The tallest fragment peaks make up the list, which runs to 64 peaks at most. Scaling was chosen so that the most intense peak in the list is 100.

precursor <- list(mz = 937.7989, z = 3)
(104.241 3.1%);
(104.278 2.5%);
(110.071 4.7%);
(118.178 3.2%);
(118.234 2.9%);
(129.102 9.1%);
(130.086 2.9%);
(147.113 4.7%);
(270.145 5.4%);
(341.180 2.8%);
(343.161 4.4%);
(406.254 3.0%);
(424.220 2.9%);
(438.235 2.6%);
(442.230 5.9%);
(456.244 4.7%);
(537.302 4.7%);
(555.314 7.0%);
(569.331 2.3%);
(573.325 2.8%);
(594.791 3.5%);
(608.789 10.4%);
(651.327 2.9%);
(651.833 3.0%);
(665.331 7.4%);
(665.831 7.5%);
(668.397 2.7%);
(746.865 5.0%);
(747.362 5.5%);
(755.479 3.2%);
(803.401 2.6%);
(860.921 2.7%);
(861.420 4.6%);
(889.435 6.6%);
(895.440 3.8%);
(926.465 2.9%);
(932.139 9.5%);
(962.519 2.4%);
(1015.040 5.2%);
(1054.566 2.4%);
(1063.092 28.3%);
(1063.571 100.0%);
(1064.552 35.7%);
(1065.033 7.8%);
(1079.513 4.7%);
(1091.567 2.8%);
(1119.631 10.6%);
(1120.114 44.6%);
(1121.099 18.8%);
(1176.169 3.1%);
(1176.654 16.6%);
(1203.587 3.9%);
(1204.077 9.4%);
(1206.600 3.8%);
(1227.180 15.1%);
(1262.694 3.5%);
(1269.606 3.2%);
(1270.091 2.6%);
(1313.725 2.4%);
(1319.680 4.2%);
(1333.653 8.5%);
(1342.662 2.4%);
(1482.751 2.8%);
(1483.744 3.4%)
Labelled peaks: 147.113: y1, 406.254: y3, 962.519: y7, 1091.567: y8, 1206.600: y9, 1319.680: y10, 1482.751: y11, 1079.513: b10, 608.789: b11(2+), 665.331: b12(2+), 746.865: b13(2+), 803.401: b14(2+), 860.921: b15(2+), 1203.587: b20(2+), 129.102: y1-H2O, 130.086: y1-NH3, 594.791: y9-H2O(2+), 651.833: y10-NH3(2+), 932.139: p-NH3(3+), 110.071: Imm-H, 665.831: b12(2+) M+1, 747.362: b13(2+) M+1, 861.420: b15(2+) M+1, 1483.744: y11 M+1
Suggested sequence: SSSFNTGRIEHLYLDEWVRDMKK
Confidence in the match: strong, 90%
Mods: none | Theoretical neutral mass: 2810.3810 Da | Cleavages seen: 9 of 22 | Stretches of unproven order: S1-E10, W17-D20, M21-K22

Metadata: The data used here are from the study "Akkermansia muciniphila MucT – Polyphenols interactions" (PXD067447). This one is from Akkermansia muciniphila ATCC BAA-835. Conditions of this sample: strain: MucT (ATCC BAA-835); material: cells; medium: basal medium; treatment: vehicle control; time: 21 h. Digest: trypsin. MS instrument: Orbitrap Exploris 480 | fragmentation: HCD.